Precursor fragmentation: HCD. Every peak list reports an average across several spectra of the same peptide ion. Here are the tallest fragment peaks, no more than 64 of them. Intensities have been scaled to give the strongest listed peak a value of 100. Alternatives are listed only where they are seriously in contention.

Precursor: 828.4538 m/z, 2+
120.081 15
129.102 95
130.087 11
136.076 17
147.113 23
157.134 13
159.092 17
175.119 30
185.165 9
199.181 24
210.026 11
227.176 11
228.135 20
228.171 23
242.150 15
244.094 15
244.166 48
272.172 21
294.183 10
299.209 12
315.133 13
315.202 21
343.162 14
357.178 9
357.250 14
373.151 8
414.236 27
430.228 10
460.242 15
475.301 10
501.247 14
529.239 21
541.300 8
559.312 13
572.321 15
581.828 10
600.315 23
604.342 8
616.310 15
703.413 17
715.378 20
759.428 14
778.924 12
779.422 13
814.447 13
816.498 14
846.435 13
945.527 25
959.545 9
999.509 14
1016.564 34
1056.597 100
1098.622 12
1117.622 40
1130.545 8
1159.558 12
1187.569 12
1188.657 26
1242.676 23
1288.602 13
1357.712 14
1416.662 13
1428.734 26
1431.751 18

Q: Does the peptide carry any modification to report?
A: The answer is no.

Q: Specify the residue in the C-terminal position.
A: K (lysine).

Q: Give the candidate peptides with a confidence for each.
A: {"VKADWPTVTVVSEPK": 0.99}

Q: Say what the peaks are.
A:
y10	1056.597
y1-H2O	129.102
y2	244.166
b4	414.236
y13	1428.734
y1	147.113
y11	1242.676
b2	228.171
b5	600.315
imm W	159.092
a5	572.321
y4	460.242
internal KADW	501.247
y7	759.428
y12	1357.712
y14²⁺ 13C	779.422
y5	559.312
y14²⁺	778.924
b3	299.209
y1-NH3	130.087
y9	959.545
internal ADW	373.151
y5-H2O	541.300

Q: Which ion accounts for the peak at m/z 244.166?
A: Peak m/z 244.166 -> y2: the last 2 residues (PK), charge 1+.

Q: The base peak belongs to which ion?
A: That's y10 at m/z 1056.597, in other words the last 10 residues (PTVTVVSEPK), charge 1+.

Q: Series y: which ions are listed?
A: y1, y2, y4, y5, y7, y9, y10, y11, y12, y13 and y14.